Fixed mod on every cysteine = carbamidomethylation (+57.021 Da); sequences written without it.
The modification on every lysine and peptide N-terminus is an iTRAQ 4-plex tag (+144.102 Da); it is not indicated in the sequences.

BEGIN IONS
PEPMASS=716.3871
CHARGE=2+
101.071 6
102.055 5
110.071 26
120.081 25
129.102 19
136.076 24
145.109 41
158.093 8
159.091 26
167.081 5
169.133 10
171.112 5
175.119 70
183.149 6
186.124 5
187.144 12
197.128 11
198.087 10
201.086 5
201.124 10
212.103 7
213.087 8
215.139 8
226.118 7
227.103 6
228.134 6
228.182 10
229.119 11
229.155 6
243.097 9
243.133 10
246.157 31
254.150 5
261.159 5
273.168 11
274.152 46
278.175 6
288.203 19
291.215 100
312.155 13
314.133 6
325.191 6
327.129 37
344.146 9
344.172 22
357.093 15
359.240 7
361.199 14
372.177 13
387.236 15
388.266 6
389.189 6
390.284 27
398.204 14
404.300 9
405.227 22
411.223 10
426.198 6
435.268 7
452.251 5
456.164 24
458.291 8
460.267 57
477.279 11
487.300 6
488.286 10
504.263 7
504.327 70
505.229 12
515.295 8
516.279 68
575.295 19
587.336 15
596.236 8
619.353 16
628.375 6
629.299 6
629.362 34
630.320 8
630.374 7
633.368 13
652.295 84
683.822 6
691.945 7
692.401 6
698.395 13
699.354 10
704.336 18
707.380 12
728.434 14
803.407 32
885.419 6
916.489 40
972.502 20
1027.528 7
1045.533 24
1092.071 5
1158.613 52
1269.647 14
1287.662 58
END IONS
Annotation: 175.119 y1; 516.279 b3; 460.267 y3; 1158.613 y9; 274.152 b1; 145.109 intact tag; 916.489 y7; 629.362 b4; 803.407 y6; 246.157 a1; 159.091 imm. W; 1045.533 y8; 344.172 y2-NH3; 972.502 b7; 575.295 y4; 704.336 y5; 387.236 b2; 361.199 y2; 728.434 b5; 707.380 prec-H2O 2+; 488.286 a3; 344.146 int(VED); 158.093 y1-NH3; 359.240 a2; 1027.528 y8-H2O; 102.055 imm. E
First choice: ELELVEDVWR
Match confidence: 90%
Alternative assignments: none
PTMs: only the fixed ones | Theoretical neutral mass: 1430.7527 Da | Precursor mass error: +4.8 ppm | Matched intensity: 40% | Bond coverage: 9 of 9 | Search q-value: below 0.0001 | Protein match: RILP-like protein 1 (Rilpl1, Q9JJC6) | Protein positions: 104-113 | Species: Mus musculus

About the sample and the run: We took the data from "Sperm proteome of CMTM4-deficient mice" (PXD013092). Species of origin: Mus musculus. Recorded for this sample: material: sperm; itraq mix: Cmtm4 knockout and wild type. Digestion of the proteins employed trypsin. The peptides were measured on Q Exactive.